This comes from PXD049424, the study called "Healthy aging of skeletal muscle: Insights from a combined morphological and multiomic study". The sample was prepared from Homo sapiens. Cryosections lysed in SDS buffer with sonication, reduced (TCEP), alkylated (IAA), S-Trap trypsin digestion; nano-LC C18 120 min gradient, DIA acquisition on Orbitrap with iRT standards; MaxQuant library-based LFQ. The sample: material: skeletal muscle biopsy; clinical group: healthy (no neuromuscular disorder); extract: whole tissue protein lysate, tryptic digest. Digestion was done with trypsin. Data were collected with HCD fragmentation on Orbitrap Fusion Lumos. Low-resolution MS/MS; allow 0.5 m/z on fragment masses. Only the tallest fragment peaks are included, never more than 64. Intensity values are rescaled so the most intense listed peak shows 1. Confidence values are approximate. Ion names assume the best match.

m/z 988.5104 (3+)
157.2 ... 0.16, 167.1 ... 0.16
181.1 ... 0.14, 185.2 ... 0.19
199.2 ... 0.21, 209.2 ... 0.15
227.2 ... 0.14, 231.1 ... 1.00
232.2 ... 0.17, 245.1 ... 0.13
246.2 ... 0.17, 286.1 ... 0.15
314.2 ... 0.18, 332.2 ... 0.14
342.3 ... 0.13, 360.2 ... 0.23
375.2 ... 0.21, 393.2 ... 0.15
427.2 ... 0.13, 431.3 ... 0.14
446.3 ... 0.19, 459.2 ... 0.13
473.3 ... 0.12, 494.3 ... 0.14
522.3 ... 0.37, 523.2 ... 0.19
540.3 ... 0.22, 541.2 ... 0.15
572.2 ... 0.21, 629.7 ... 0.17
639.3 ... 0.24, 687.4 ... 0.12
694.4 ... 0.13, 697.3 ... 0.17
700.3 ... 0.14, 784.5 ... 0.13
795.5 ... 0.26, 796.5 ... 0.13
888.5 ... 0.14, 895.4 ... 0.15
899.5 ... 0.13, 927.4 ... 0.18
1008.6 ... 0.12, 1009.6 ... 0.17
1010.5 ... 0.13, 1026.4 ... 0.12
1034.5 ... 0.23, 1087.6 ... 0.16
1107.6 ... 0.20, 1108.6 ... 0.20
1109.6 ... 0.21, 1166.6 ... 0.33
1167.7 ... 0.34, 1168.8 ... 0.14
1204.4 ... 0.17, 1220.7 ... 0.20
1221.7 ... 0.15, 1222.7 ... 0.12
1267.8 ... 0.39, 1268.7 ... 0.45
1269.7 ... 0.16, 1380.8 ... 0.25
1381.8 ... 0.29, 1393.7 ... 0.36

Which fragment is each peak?
246.2 y2, 446.3 y4, 694.4 y6, 795.5 y7, 1008.6 y9, 1109.6 y10, 1166.6 y11, 1267.8 y12, 1380.8 y13, 227.2 b2, 899.5 b16^2, 342.3 y3-17, 209.2 b2-18, 540.3 b5-18, 639.3 b6-18, 895.4 b8-18, 1107.6 b10-18, 199.2 a2, 393.2 b4-18 or b7^2, 1026.4 y19^2 or b19-18^2, 796.5 y7 isotope

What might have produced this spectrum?
EPPSFVQKPDPM(+15.99)DVLTGTNVTFTSIVK
Confidence in the match: secure
Lower-ranked matches: nothing close

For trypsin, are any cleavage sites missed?
No missed sites.

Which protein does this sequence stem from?
Titin (TTN, Q8WZ42), residues 8700 to 8726.

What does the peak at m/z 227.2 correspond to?
The peak at m/z 227.2 is the ion b2, which here means the first 2 residues (EP), charge 1+.